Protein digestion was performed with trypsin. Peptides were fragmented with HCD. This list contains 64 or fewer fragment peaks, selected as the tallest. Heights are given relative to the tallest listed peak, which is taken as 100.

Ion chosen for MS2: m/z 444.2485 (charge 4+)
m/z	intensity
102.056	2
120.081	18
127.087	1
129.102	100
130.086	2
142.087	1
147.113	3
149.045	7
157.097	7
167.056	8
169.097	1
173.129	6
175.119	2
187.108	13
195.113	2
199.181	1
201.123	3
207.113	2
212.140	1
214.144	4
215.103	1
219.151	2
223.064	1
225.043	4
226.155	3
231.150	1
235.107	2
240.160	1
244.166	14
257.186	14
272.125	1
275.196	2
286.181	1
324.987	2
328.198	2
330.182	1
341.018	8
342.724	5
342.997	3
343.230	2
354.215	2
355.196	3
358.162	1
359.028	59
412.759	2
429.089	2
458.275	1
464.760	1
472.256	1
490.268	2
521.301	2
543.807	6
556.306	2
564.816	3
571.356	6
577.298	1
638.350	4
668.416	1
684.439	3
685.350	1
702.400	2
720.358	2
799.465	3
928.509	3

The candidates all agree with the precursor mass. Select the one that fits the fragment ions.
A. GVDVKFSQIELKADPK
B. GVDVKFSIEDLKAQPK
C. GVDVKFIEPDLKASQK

Answer: B
The matched b and y ions number 8 for A, 15 for B and 6 for C.

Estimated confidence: 99%
What each peak is: imm E = 102.056, imm F = 120.081, a2 = 129.102, y1-NH3 = 130.086, y1 = 147.113, b2 = 157.097, internal SI-CO = 173.129, internal VD-CO = 187.108, internal SI = 201.123, internal FS-CO = 207.113, internal VD = 215.103, y2-H2O = 226.155, internal FS = 235.107, y2 = 244.166, b3 = 272.125, y5 2+ = 286.181, internal KAQ = 328.198, y6 2+ = 342.724, y3-H2O = 354.215, y3-NH3 = 355.196, internal IED = 358.162, y8 2+ = 464.760, internal DVKF = 490.268, y9 2+ = 521.301, y10-NH3 2+ = 556.306, y10 2+ = 564.816, y5 = 571.356, y11 2+ = 638.350, y6 = 684.439, y12 2+ = 702.400, y7 = 799.465, y8 = 928.509